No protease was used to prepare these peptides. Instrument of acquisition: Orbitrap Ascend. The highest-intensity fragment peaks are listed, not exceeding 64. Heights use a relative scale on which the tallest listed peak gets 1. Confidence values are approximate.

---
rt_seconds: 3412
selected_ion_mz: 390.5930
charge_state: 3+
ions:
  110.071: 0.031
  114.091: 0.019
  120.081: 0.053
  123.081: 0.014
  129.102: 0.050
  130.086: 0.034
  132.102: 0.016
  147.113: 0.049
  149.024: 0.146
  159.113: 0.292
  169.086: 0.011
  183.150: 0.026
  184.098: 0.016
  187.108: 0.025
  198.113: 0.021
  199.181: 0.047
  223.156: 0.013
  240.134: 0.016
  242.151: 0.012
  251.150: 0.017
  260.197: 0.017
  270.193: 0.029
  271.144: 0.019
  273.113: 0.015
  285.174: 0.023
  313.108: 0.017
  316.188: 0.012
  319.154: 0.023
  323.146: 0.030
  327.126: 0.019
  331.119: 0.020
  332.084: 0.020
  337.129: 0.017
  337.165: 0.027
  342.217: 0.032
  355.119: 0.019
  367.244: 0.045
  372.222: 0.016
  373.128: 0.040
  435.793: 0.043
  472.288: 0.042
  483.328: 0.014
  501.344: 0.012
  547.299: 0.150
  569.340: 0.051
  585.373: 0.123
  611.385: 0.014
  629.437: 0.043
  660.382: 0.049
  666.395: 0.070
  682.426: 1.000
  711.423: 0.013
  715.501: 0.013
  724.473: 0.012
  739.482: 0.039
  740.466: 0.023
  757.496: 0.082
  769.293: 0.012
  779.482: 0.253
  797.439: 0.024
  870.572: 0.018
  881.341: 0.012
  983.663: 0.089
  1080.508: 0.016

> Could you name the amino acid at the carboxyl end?
Lysine, symbol K.

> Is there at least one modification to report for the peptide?
No reportable modification.

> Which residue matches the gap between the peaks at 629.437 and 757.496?
The spacing of 128.059 matches glutamine (Q), whose residue mass is 128.059.

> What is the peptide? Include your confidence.
1) SVLLQKQILK (prob. 0.99)

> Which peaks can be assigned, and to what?
159.113	a2
779.482	b7-H2O
983.663	y8
757.496	y6
129.102	y1-H2O
147.113	y1
629.437	y5
435.793	y7(2+)
130.086	y1-NH3
187.108	b2
740.466	y6-NH3
870.572	y7
260.197	y2
483.328	y4-H2O
501.344	y4